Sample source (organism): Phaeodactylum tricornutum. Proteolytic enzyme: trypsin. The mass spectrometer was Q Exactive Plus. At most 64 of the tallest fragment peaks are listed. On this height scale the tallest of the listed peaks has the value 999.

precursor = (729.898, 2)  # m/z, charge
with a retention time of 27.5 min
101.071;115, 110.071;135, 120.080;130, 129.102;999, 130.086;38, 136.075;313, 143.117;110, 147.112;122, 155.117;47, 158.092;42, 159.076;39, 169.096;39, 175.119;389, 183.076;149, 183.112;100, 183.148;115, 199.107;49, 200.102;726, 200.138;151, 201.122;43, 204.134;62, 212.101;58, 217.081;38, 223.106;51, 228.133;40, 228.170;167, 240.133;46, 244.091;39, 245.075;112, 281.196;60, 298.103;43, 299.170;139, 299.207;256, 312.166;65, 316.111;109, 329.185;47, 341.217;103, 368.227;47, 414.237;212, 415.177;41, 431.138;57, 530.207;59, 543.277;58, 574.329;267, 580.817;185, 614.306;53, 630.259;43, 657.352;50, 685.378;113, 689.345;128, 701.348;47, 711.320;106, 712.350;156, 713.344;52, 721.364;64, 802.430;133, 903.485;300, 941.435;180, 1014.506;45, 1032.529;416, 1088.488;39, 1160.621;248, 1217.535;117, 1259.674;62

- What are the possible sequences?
  AQVKETIDATLNR
Conf.: 99%

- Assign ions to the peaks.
  200.102 (b2) | 1032.529 (y9) | 175.119 (y1) | 903.485 (y8) | 574.329 (y5) | 1160.621 (y10) | 580.817 (y10^2) | 228.170 (internal VK) | 200.138 (internal QV-CO) | 183.076 (b2-NH3) | 299.170 (b3) | 802.430 (y7) | 689.345 (y6) | 101.071 (immonium Q) | 685.378 (y12-H2O^2) | 1259.674 (y11) | 657.352 (b6) | 329.185 (b6^2) | 1014.506 (y9-H2O) | 158.092 (y1-NH3) | 228.133 (internal QV)

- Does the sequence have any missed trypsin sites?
  1, on the C-terminal side of K4.

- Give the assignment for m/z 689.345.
  The ion y6 accounts for m/z 689.345: the last 6 residues (DATLNR), charge 1+.